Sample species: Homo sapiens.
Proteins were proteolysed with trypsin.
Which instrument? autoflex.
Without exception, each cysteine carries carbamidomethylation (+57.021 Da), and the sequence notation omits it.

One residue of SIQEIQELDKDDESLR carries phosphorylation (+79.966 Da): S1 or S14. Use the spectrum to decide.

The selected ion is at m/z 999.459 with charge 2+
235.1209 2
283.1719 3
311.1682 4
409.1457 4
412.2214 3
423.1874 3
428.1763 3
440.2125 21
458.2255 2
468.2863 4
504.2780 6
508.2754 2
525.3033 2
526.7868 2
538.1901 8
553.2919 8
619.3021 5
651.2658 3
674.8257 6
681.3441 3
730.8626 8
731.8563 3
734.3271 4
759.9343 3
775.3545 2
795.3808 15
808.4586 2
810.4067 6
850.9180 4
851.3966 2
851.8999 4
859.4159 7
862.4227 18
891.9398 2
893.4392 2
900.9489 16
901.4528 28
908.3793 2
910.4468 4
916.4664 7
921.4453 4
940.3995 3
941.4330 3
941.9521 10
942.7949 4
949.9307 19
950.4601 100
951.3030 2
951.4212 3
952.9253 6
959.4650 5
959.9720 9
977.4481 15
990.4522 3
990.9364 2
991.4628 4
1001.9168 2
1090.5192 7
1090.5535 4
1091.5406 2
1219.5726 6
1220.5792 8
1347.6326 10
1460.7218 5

Looking at y13++ at 795.3808, y7 at 862.4227 and y8 at 977.4481, the match is with S1, not with S14. The peptide is S[Phospho]IQEIQELDKDDESLR; the site is S1.

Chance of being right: 0.99
Annotation:
b3-H3PO4: 311.1682
b3: 409.1457
b4-H3PO4: 440.2125
y4: 504.2780
b4: 538.1901
b5-H3PO4: 553.2919
y5: 619.3021
b5: 651.2658
b6-H3PO4: 681.3441
y12++: 730.8626
y6: 734.3271
y13++: 795.3808
b7-H3PO4: 810.4067
y14++: 859.4159
y7: 862.4227
b7: 908.3793
precursor-H3PO4++: 950.4601
y8: 977.4481
precursor-H2O++: 990.4522
precursor-NH3++: 990.9364
y10: 1219.5726
y10 M+1: 1220.5792
y11: 1347.6326
y12: 1460.7218